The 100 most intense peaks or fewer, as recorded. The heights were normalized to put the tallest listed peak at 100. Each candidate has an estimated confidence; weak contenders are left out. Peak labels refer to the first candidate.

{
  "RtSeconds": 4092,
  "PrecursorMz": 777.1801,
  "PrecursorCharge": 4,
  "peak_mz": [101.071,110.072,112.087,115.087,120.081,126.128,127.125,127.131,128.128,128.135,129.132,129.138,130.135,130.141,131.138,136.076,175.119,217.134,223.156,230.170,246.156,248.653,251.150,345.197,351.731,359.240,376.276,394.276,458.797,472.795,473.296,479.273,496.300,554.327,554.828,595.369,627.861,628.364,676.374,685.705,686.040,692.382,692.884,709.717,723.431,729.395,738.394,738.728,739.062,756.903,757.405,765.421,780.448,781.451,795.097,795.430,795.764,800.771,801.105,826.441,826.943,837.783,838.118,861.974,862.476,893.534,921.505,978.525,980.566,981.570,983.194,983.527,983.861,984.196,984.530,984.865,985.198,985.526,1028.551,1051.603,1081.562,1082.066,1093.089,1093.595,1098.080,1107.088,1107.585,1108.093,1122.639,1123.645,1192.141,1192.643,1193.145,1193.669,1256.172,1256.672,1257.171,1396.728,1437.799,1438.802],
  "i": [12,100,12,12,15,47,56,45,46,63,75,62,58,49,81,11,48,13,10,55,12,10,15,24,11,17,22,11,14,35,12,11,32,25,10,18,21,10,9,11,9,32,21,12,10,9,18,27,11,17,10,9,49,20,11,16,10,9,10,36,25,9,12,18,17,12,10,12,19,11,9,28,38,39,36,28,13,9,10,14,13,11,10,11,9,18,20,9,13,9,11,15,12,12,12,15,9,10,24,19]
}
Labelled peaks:
m/z 175.119: y1+ +R
m/z 246.156: y2+ +A
m/z 359.240: y3+ +L
m/z 496.300: y4+ +H
m/z 248.653: y4++
m/z 595.369: y5+ +V
m/z 723.431: y6+ +Q
m/z 780.448: y7+ +G
m/z 893.534: y8+ +I
m/z 980.566: y9+ +S
m/z 1051.603: y10+ +A
m/z 1122.639: y11+ +A
m/z 1193.669: y12+ +A
m/z 1437.799: y14+ +PF
m/z 861.974: y16++ +ER
m/z 1081.562: y19++ +YFE
m/z 345.197: b1+ +[TMT6plex]-D
m/z 351.731: b2++ +K[TMT6plex]
m/z 472.795: b4++ +LE
m/z 554.327: b5++ +Y
m/z 627.861: b6++ +F
m/z 692.382: b7++ +E
m/z 756.903: b8++ +E
m/z 685.705: b13+++
m/z 1107.088: b15++ +AS
m/z 738.394: b15+++
m/z 1192.141: b17++ +IG
m/z 795.097: b17+++
m/z 1256.172: b18++ +Q
m/z 837.783: b18+++
m/z 479.273: y4-NH3+
m/z 826.441: b9-NH3++
m/z 983.527: b12-H2O++
m/z 1098.080: b15-H2O++
m/z 223.156: HL-CO internal
m/z 251.150: HL internal
m/z 101.071: immonium Q
m/z 110.072: immonium H
m/z 112.087: immonium R-NH3
m/z 120.081: immonium F
m/z 136.076: immonium Y
m/z 230.170: intact tag
m/z 126.128: reporter
m/z 127.125: reporter
m/z 127.131: reporter
m/z 128.128: reporter
m/z 128.135: reporter
m/z 129.132: reporter
m/z 129.138: reporter
m/z 130.135: reporter
m/z 130.141: reporter
m/z 131.138: reporter
m/z 473.296: b4++ iso1
m/z 554.828: b5++ iso1
m/z 628.364: b6++ iso1
m/z 686.040: b13+++ iso1
m/z 692.884: b7++ iso1
m/z 738.728: b15+++ iso1
m/z 739.062: b15+++ iso2
m/z 757.405: b8++ iso1
m/z 781.451: y7+ iso1
m/z 795.430: b17+++ iso1
m/z 795.764: b17+++ iso2
m/z 826.943: b9-NH3++ iso1
m/z 838.118: b18+++ iso1
m/z 862.476: y16++ iso1
m/z 981.570: y9+ iso1
m/z 1082.066: y19++ iso1
m/z 1107.585: b15++ iso1
m/z 1108.093: b15++ iso2
m/z 1123.645: y11+ iso1
m/z 1192.643: b17++ iso1
m/z 1193.145: b17++ iso2
m/z 1256.672: b18++ iso1
m/z 1257.171: b18++ iso2
m/z 1438.802: y14+ iso1
Candidate sequences: {"[TMT6plex]-DK[TMT6plex]LEYFEERPFAAASIGQVHLAR": "99%"}
Molecular formula: C136[13C]8H223N35[15N]2O39; Order not shown by the fragments: L3-E4, P10-F11

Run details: This sample is of Mus musculus origin. The sample: material: skeletal muscle. The protease here was trypsin. The peptides were measured on Q Exactive HF.